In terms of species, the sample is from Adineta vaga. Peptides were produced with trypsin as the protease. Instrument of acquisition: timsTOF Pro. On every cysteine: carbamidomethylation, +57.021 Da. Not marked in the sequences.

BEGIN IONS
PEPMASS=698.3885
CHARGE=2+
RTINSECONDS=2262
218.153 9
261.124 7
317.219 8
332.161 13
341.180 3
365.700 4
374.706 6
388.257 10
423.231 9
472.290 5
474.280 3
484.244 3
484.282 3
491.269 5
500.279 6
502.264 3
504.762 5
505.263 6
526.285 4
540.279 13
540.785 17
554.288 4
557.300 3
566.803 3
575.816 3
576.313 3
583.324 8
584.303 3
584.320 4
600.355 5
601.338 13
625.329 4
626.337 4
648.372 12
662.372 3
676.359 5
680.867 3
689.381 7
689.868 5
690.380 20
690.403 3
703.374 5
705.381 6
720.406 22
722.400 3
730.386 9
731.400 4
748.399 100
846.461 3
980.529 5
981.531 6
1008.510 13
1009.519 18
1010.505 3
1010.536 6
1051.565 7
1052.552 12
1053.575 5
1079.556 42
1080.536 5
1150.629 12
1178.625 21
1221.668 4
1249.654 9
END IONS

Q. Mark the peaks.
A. 218.153 [y2] | 317.219 [y3] | 388.257 [y4] | 648.372 [y6] | 500.279 [b4] | 601.338 [b5] | 748.399 [b6] | 374.706 [b6++] | 423.231 [b7++] | 1008.510 [b8] | 504.762 [b8++] | 1079.556 [b9] | 540.279 [b9++] | 1178.625 [b10] | 1249.654 [b11] | 625.329 [b11++] | 1221.668 [y11-H2O] | 583.324 [b5-H2O] | 584.303 [b5-NH3] | 730.386 [b6-H2O] | 365.700 [b6-H2O++] | 472.290 [a4] | 720.406 [a6] | 980.529 [a8] | 1051.565 [a9] | 1150.629 [a10] | 689.381 [parent-H2O++] | 689.868 [parent-NH3++] | 261.124 [internal PY] | 332.161 [internal PYA] | 502.264 [internal PYAVA] | 505.263 [b8++ 13C] | 540.785 [b9++ 13C] | 981.531 [a8 13C]

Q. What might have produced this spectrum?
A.
1. RTIETFPYAVAK (confidence 0.99)

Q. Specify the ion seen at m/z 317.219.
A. Assignment for m/z 317.219: y3, i.e. the last 3 residues (VAK), charge 1+.

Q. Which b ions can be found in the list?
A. b4, b5, b6, b7, b8, b9, b10 and b11.